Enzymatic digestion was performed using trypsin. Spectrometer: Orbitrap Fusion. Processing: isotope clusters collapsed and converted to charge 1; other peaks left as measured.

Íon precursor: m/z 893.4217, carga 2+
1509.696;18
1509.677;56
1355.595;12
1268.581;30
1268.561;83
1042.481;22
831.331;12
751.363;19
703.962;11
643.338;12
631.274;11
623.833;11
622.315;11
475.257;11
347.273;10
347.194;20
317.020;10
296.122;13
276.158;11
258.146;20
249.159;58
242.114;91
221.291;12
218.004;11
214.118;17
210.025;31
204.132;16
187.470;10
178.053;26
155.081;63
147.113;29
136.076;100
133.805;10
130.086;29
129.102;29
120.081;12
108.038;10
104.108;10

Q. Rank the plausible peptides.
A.
* LYPGSPEYQEFQAEK | 99%

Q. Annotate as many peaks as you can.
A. [(147.11, "y(1)+"), (276.16, "y(2)+"), (347.19, "y(3)+"), (475.26, "y(4)+"), (622.32, "y(5)+"), (751.36, "y(6)+"), (1042.48, "y(8)+"), (1268.58, "y(10)+"), (1355.60, "y(11)+"), (1509.68, "y(13)+"), (129.10, "y(1)-H2O+"), (130.09, "y(1)-NH3+"), (258.15, "y(2)-H2O+"), (249.16, "a(2)+"), (155.08, "internal PG"), (242.11, "internal PGS"), (631.27, "internal PGSPEY"), (120.08, "imm. F"), (136.08, "imm. Y")]

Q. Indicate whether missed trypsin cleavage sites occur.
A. None were missed.

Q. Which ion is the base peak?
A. The signal at m/z 136.076 is annotated imm. Y: the immonium ion of tyrosine.

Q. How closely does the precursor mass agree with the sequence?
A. m/z (calc) = 893.4201; error = +1.7 ppm.

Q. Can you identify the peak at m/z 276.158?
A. The signal at m/z 276.158 corresponds to y(2)+, namely the last 2 residues (EK), charge 1+.